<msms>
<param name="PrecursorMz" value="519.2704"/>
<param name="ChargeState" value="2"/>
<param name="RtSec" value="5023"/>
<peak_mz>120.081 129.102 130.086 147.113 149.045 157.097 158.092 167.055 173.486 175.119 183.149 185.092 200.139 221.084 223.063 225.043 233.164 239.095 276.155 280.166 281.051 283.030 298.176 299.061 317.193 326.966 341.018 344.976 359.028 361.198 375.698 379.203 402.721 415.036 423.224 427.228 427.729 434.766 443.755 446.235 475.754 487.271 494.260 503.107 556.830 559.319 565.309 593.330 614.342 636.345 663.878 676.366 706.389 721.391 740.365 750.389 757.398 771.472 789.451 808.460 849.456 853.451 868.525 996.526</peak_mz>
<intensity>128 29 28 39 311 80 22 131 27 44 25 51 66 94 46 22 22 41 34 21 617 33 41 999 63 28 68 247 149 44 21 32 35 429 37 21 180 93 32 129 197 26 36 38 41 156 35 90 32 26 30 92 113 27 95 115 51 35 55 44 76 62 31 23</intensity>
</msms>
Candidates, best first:
1. SPLM[Oxidation]GLFEK, probability 99%
PTMs: oxidation on M4 | Molecular formula: C47H76N10O14S | Mass error: -0.1 ppm | Backbone bonds with an ion: 7 of 8 | Source protein: Guanosine nucleotide diphosphate dissociation inhibitor (CHLRE_09g388467v5, A8J146) | Protein positions: 128-136 | Residues whose order the peaks leave open: G5-L6
Ions assigned: 120.081 (Imm-F), 129.102 (y1-H2O), 130.086 (y1-NH3), 147.113 (y1), 157.097 (a2), 185.092 (b2), 276.155 (y2), 280.166 (b3-H2O), 298.176 (b3), 423.224 (y3), 427.228 (y7(2+)), 443.755 (y8-CH4SO(2+)), 475.754 (y8(2+)), 487.271 (prec-CH4SO(2+)), 593.330 (y5), 676.366 (y6-CH4SO), 740.365 (y6), 789.451 (y7-CH4SO), 853.451 (y7)

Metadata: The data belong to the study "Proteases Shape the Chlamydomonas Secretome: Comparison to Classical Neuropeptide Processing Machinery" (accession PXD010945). organism=Chlamydomonas reinhardtii. Experimental condition: material: soluble secretome of mating gametes; extract: SDS-PAGE gel slice, tryptic digest. The peptides come from proteins digested with trypsin. Instrument used: Orbitrap Fusion.